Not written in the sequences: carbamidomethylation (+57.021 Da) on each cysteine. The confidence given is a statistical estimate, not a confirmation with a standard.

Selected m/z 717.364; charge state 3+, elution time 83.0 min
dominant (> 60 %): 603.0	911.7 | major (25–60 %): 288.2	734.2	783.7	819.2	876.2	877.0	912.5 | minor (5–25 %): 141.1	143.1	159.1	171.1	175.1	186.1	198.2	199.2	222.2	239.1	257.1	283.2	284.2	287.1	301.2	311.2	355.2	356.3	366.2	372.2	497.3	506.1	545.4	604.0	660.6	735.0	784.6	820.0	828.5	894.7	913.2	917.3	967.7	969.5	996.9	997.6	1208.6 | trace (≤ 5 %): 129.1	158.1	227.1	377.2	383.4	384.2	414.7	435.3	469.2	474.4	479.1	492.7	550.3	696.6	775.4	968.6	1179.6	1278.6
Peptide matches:
1. GTGIANAVFDGYRPWAGEIR - 0.99
Mods: none
Molecular formula: C97H144N28O28
Monoisotopic mass: 2149.0705 Da
Intensity explained: 62%
Bond coverage: 14 of 19
Source protein: Large ribosomal subunit assembly factor BipA (typA, I7G6X1)
Observed mass: 2149.070 Da
Matched peaks:
141.1	b2-H2O
158.1	y1-NH3
175.1	y1
198.2	b3-H2O
288.2	y2
301.2	a4
311.2	b4-H2O
366.2	y6^2+
372.2	a5
414.7	y7^2+
474.4	y4
497.3	b6-NH3
545.4	y5
603.0	y10^2+
660.6	y11^2+
734.2	y12^2+
783.7	y13^2+
819.2	y14^2+
828.5	y7
876.2	y15^2+
911.7	y16^2+
996.9	y18^2+

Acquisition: The sample was prepared from Mycolicibacterium smegmatis. Sample conditions: material: whole cells; medium: Middlebrook 7H9; time: mid-exponential phase (OD600 0.8); genotype: wild type. The proteins were cleaved with trypsin. Data acquired on Orbitrap Fusion. Fragment m/z values are accurate only to about 0.5.